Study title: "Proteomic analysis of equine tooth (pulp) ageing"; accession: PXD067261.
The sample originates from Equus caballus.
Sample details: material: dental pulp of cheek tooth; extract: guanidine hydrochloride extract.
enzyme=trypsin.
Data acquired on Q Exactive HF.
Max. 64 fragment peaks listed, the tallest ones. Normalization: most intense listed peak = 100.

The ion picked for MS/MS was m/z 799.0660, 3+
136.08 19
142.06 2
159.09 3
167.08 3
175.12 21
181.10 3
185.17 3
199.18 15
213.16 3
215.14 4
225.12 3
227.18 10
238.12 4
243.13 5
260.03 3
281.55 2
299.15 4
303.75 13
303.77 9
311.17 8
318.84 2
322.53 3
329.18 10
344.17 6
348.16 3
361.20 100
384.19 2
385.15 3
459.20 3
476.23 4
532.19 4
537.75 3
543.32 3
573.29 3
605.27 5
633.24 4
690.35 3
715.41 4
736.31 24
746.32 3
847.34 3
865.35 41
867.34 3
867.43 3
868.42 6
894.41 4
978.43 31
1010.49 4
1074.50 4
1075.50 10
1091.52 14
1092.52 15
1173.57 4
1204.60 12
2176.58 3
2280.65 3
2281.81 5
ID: ISQLTM[+15.9949]M[+15.9949]GPTVLLIEMEDWR
Probability correct: 0.99
Next best: nothing close
PTMs: oxidation on M6 and oxidation on M7; Theoretical neutral mass: 2394.1633 Da; Precursor error: +5.4 ppm; Intensity explained: 76%; Cleavages seen: 14 of 19; Source protein: Fibrinogen beta chain (FGB, F6PH38); Organism: Equus caballus; Residues the ladder does not order: I1-Q3, L4-T5, M7-G8, P9-T10
Fragment assignments: 175.12 (y1), 361.20 (y2), 476.23 (y3), 605.27 (y4), 736.31 (y5), 865.35 (y6), 978.43 (y7), 1091.52 (y8), 1204.60 (y9), 329.18 (b3), 543.32 (b5), 690.35 (b6), 894.41 (b8), 1092.52 (b10), 344.17 (y2-NH3), 459.20 (y3-NH3), 847.34 (y6-H2O), 537.75 (y8-NH3++), 311.17 (b3-H2O), 1074.50 (b10-H2O), 1075.50 (b10-NH3), 1173.57 (b11-H2O), 185.17 (internal VL-CO), 199.18 (internal LL-CO), 213.16 (internal VL), 215.14 (internal LT), 225.12 (internal IE-H2O), 227.18 (internal LL), 243.13 (internal IE), 159.09 (immonium W)